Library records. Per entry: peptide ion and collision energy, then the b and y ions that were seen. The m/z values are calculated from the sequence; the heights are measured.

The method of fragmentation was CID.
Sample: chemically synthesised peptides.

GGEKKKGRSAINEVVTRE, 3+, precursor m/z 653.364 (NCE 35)
244.093 / 1% (b3)
252.642 / 1% (y4(2+))
302.177 / 1% (y5(2+))
304.162 / 1% (y2)
314.692 / 1% (b6(2+))
343.203 / 1% (b7(2+))
372.188 / 3% (b4)
405.209 / 5% (y3)
421.254 / 3% (b8(2+))
423.719 / 1% (y7(2+))
464.770 / 2% (b9(2+))
500.283 / 11% (b5)
500.288 / 11% (b10(2+))
504.278 / 16% (y4)
556.830 / 22% (b11(2+))
559.296 / 1% (y10(2+))
603.346 / 22% (y5)
613.852 / 10% (b12(2+))
628.378 / 6% (b6)
637.347 / 3% (y11(2+))
665.857 / 28% (y12(2+))
678.373 / 17% (b13(2+))
685.399 / 1% (b7)
727.907 / 12% (b14(2+))
729.905 / 64% (y13(2+))
732.389 / 12% (y6)
777.442 / 9% (b15(2+))
793.952 / 100% (y14(2+))
827.965 / 5% (b16(2+))
841.500 / 1% (b8)
846.432 / 21% (y7)
858.000 / 7% (y15(2+))
906.016 / 3% (b17(2+))
922.521 / 1% (y16(2+))
928.532 / 1% (b9)
959.516 / 5% (y8)
999.569 / 1% (b10)
1030.553 / 3% (y9)
1112.653 / 1% (b11)
1117.585 / 4% (y10)
1226.696 / 1% (b12)
1273.686 / 1% (y11)
1330.707 / 1% (y12)
1355.739 / 1% (b13)

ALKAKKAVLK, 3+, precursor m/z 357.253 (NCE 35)
130.602 / 1% (y2(2+))
147.113 / 12% (y1)
157.115 / 28% (b3(2+))
185.128 / 10% (b2)
192.634 / 1% (b4(2+))
260.197 / 4% (y2)
279.702 / 100% (y5(2+))
313.223 / 7% (b3)
320.729 / 23% (b6(2+))
343.750 / 11% (y6(2+))
379.268 / 16% (y7(2+))
384.261 / 13% (b4)
405.782 / 12% (b8(2+))
430.302 / 23% (y4)
443.316 / 86% (y8(2+))
462.324 / 34% (b9(2+))
499.858 / 26% (y9(2+))
512.355 / 10% (b5)
558.397 / 8% (y5)
640.450 / 1% (b6)
711.488 / 1% (b7)
757.529 / 6% (y7)
810.556 / 1% (b8)

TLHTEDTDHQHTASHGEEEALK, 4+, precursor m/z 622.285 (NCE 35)
215.139 / 2% (b2)
227.126 / 1% (b4(2+))
260.197 / 3% (y2)
295.163 / 1% (y5(2+))
331.234 / 4% (y3)
333.830 / 1% (y9(3+))
349.161 / 1% (b6(2+))
352.198 / 10% (b3)
391.191 / 1% (y11(3+))
393.507 / 1% (b10(3+))
453.246 / 2% (b4)
456.725 / 6% (y8(2+))
457.199 / 2% (b8(2+))
460.277 / 3% (y4)
479.564 / 6% (y13(3+))
500.241 / 8% (y9(2+))
525.250 / 45% (y14(3+))
525.566 / 45% (b14(3+))
525.728 / 19% (b9(2+))
535.759 / 3% (y10(2+))
563.592 / 3% (y15(3+))
571.252 / 24% (b15(3+))
582.288 / 10% (b5)
586.283 / 9% (y11(2+))
589.319 / 15% (y5)
589.757 / 15% (b10(2+))
590.259 / 27% (b16(3+))
597.275 / 55% (y16(3+))
633.273 / 3% (b17(3+))
635.617 / 9% (y17(3+))
654.813 / 21% (y12(2+))
658.287 / 5% (b11(2+))
676.288 / 8% (b18(3+))
678.631 / 14% (y18(3+))
697.315 / 16% (b6)
708.811 / 1% (b12(2+))
712.314 / 98% (y19(3+))
718.362 / 11% (y6)
718.842 / 11% (y13(2+))
719.302 / 14% (b19(3+))
758.000 / 100% (y20(3+))
775.383 / 24% (y7)
780.676 / 9% (b21(3+))
787.371 / 11% (y14(2+))
787.845 / 11% (b14(2+))
795.695 / 2% (y21(3+))
798.363 / 1% (b7)
856.375 / 1% (b15(2+))
884.885 / 3% (b16(2+))
895.409 / 5% (y16(2+))
912.442 / 1% (y8)
913.390 / 15% (b8)
949.407 / 1% (b17(2+))
952.922 / 1% (y17(2+))
999.474 / 4% (y9)
1017.443 / 2% (y18(2+))
1050.449 / 2% (b9)
1067.967 / 2% (y19(2+))
1070.511 / 8% (y10)
1078.449 / 1% (b19(2+))
1113.968 / 2% (b20(2+))
1136.497 / 1% (y20(2+))
1171.559 / 1% (y11)
1308.618 / 1% (y12)